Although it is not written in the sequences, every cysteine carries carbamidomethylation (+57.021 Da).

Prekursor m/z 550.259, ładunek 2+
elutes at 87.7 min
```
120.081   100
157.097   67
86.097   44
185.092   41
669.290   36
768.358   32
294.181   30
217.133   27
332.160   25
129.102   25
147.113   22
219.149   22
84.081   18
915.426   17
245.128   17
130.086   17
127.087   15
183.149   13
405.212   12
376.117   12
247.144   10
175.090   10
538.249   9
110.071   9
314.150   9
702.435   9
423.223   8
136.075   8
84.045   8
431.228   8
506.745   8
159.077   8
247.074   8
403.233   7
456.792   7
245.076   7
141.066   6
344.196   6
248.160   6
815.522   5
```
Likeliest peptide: SPFVMDEFK (99%)
Modified residues: none; Elemental formula: C51H74N10O15S; Calculated mass: 1098.5056 Da; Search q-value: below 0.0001; Taxon: Dicentrarchus labrax; Neutral mass: 1098.503 Da; Order not fixed by the main ion series: none
Identified fragments: imm(F) = 120.081; a(2) = 157.097; b(2) = 185.092; y(5) = 669.290; y(6) = 768.358; y(2) = 294.181; int(PF-CO) = 217.133; b(3) = 332.160; y(1)-H2O = 129.102; y(1) = 147.113; int(FV-CO) = 219.149; imm(K-NH3) = 84.081; y(7) = 915.426; int(PF) = 245.128; y(1)-NH3 = 130.086; y(3)-H2O = 405.212; int(MDE) = 376.117; int(FV) = 247.144; y(4) = 538.249; b(3)-H2O = 314.150; y(3) = 423.223; imm(E-H2O) = 84.045; b(4) = 431.228; y(8)++ = 506.745; int(MD) = 247.074; a(4) = 403.233; int(DE) = 245.076; int(PFV) = 344.196

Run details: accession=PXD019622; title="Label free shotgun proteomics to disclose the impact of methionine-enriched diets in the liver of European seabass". The sample originates from Dicentrarchus labrax. Proteins were subjected to digestion with trypsin. Spectra were acquired on Q Exactive.